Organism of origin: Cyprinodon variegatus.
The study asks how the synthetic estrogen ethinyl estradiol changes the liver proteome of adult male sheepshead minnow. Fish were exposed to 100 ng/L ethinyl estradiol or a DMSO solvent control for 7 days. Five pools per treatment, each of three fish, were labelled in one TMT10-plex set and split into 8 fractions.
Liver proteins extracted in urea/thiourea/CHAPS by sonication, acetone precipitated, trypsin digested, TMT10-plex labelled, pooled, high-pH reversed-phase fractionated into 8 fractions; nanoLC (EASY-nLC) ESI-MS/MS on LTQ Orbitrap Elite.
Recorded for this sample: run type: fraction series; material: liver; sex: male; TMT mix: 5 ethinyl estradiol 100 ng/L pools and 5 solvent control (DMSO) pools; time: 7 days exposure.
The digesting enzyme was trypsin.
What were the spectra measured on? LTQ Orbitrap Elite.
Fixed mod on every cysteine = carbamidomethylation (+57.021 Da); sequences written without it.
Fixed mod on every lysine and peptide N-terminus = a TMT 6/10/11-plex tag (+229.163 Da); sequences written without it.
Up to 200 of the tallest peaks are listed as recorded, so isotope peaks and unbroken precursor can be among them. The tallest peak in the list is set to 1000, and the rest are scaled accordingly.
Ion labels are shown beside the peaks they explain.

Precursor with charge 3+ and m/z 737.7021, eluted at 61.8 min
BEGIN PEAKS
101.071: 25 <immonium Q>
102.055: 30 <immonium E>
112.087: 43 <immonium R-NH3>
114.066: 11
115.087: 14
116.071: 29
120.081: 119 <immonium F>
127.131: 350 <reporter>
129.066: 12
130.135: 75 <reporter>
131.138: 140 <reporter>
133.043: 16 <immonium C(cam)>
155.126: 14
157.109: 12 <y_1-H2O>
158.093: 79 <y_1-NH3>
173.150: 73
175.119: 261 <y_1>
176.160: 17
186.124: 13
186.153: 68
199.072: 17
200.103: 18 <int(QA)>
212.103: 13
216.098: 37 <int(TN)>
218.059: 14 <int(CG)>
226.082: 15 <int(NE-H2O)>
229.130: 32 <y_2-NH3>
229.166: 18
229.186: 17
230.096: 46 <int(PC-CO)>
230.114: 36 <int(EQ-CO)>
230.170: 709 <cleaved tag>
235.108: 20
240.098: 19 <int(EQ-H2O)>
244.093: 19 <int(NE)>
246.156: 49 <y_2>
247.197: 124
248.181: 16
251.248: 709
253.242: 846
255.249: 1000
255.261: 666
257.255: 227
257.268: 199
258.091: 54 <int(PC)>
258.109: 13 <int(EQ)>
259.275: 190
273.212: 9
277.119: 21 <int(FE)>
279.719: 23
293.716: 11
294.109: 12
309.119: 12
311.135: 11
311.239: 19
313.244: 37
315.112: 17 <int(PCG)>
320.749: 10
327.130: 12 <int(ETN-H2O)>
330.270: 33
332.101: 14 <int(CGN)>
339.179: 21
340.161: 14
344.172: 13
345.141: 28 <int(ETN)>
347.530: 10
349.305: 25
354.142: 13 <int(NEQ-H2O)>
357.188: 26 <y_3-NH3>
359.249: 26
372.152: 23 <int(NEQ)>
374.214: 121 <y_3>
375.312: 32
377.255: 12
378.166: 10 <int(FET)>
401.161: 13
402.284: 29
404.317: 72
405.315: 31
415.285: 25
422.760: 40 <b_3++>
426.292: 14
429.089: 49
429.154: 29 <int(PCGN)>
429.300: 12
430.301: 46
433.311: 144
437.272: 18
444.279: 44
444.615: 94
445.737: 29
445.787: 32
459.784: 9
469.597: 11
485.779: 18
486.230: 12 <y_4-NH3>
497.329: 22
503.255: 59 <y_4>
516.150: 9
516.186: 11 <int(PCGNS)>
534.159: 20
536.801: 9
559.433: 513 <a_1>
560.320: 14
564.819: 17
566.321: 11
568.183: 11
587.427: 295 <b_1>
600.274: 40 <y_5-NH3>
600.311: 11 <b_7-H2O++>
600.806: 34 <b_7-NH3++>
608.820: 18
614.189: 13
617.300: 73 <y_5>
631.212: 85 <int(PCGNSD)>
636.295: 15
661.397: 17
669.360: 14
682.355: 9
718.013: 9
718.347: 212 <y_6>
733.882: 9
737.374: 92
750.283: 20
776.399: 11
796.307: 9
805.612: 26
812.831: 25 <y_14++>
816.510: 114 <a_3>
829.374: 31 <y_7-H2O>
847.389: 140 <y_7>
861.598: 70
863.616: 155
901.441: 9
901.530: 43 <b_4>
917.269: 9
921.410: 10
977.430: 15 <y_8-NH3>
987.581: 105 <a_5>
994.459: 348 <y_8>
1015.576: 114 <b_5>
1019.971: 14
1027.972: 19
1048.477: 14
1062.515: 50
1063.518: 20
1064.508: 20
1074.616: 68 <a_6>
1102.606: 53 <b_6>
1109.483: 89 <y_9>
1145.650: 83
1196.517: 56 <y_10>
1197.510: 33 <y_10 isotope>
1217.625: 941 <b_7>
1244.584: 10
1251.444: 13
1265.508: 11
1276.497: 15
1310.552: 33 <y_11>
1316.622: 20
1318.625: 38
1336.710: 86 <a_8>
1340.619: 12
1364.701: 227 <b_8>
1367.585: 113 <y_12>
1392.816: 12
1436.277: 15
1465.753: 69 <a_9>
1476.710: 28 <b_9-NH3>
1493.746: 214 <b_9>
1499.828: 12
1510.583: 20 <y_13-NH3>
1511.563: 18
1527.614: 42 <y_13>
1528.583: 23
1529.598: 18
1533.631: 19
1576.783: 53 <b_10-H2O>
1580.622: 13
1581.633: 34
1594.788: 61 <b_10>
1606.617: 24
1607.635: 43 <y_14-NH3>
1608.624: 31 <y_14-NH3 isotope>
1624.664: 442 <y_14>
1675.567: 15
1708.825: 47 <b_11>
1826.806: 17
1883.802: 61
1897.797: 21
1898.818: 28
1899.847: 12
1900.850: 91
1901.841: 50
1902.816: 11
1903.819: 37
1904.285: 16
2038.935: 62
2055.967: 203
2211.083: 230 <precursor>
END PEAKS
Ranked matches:
1. KPCGNSDFETNEQAR (99%)
Chemical formula: C86[13C]8H149N25[15N]2O32S; Theoretical neutral mass: 2210.0792 Da; Precursor mass error: +2.4 ppm; Bonds covered: 14 of 14; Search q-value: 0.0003; Observed mass: 2210.084 Da; Order taken from the database: none